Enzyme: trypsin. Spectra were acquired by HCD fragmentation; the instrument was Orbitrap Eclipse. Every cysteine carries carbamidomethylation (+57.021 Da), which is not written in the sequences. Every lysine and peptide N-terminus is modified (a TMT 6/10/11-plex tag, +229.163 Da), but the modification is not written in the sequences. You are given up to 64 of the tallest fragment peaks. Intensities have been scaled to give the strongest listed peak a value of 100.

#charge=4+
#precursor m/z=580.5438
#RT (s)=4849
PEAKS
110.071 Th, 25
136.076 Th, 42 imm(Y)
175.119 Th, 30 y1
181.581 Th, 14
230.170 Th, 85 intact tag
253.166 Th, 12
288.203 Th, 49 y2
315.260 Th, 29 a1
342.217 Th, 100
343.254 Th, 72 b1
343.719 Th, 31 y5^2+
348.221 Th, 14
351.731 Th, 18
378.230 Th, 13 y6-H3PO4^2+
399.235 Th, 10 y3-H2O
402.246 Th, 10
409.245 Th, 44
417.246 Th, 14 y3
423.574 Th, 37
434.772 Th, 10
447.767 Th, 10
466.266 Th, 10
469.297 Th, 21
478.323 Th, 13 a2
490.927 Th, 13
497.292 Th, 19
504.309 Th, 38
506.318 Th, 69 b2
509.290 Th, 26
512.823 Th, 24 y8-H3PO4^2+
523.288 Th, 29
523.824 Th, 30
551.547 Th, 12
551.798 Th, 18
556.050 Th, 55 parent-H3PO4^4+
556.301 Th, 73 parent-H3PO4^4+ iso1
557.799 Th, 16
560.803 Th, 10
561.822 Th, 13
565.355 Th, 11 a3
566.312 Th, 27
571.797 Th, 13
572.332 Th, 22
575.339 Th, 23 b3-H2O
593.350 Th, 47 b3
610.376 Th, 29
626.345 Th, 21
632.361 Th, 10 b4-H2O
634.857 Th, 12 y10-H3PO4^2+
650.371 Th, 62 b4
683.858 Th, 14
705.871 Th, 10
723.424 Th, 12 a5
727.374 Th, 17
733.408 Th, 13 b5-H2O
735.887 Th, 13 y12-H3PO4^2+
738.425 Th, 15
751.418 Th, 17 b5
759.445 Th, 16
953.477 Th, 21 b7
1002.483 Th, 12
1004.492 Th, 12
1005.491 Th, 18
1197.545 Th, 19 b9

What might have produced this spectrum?
LYSGTSDEDLRS(ph)LRELR
Confidence: 99%